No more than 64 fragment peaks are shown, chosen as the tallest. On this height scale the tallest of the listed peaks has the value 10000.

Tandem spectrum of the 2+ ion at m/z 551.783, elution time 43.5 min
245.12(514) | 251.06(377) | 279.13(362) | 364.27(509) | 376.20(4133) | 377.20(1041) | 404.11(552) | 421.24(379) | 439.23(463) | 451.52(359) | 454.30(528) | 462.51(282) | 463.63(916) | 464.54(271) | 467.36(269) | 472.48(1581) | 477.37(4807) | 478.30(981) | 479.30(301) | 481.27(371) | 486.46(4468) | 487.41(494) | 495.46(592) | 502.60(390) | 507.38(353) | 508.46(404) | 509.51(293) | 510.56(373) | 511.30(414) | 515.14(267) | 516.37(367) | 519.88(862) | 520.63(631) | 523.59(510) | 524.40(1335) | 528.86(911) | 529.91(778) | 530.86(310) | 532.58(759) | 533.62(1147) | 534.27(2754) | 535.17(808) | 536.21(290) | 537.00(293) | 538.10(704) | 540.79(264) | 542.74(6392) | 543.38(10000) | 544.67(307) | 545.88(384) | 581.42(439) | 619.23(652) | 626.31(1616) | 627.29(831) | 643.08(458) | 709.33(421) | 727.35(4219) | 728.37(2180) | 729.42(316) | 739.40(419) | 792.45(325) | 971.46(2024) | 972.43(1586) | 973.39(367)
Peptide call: LHIDM[+15.9949]TPFL
Est. probability: 0.99
Not ruled out: n/a
Chemical formula: C51H79N11O14S; Calculated monoisotopic mass: 1101.5529 Da; Share of listed intensity explained: 50%; Cleavages seen: 7 of 8; Residues whose order the peaks leave open: L1-H2
Peak assignments:
m/z 279.13: y2
m/z 376.20: y3
m/z 477.37: y4
m/z 739.40: y6
m/z 251.06: b2
m/z 364.27: b3
m/z 479.30: b4
m/z 626.31: b5
m/z 727.35: b6
m/z 971.46: b8
m/z 709.33: b6-H2O
m/z 486.46: b8^2 or y8-H2O^2
m/z 542.74: parent-H2O^2
m/z 377.20: y3+i
m/z 478.30: y4+i
m/z 627.29: b5+i
m/z 728.37: b6+i
m/z 972.43: b8+i

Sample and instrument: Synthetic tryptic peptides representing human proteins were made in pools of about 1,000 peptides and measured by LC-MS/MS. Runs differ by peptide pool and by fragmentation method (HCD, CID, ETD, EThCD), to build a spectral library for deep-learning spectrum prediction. Sample conditions: run type: standard; material: synthetic tryptic peptide pool. Spectra from Orbitrap Fusion ETD, fragmentation method CID. Fragment masses are of low resolution, good to about 0.5 m/z. No biological sample was used; the peptides were synthesised.